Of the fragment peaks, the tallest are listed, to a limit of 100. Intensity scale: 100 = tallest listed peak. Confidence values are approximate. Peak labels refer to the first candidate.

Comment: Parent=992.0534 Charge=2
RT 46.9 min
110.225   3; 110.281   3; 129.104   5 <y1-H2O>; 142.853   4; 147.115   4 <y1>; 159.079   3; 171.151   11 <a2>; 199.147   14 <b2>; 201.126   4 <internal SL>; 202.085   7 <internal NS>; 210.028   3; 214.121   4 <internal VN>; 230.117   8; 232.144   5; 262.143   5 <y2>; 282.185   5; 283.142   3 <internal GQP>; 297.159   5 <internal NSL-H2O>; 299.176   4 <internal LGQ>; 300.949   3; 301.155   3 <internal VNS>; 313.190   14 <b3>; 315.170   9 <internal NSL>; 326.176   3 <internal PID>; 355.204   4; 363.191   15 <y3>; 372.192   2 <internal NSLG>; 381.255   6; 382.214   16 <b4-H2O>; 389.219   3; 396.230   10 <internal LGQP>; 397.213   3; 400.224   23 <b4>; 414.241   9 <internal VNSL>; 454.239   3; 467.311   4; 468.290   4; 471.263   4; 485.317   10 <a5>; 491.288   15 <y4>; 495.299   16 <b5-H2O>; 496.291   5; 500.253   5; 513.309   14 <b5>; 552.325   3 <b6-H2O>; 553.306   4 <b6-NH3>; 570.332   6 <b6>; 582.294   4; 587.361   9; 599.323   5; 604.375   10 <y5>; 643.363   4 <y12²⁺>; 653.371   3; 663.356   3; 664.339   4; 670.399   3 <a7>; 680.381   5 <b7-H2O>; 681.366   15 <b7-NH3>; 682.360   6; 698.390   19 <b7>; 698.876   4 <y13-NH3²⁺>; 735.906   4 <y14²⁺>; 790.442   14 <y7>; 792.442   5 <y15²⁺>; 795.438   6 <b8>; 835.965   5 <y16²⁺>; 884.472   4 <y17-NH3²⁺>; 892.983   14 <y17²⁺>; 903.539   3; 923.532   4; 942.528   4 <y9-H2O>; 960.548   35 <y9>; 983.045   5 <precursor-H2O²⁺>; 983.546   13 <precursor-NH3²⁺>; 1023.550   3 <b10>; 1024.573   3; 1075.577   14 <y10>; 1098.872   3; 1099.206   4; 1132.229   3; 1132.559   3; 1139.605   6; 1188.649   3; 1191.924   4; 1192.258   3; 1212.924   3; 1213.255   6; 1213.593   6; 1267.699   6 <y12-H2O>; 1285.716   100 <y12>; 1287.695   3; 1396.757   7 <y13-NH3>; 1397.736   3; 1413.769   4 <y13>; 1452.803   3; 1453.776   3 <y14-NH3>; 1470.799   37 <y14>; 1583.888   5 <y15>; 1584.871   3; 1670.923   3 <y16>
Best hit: VVNSLGQPIDGLGEIKTDK
Conf.: 99%
Monoisotopic mass: 1982.0684 Da | Error: +12.0 ppm | Matched intensity: 77% | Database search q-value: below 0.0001 | Precursor neutral mass: 1982.092 Da

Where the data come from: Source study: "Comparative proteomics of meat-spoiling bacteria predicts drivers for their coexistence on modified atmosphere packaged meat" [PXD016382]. Conditions of this sample: material: bacterial cells; medium: meat simulation medium; time: exponential growth phase. The protease used was trypsin. The peptide ions were fragmented by HCD; the mass spectrometer was Q Exactive HF-X.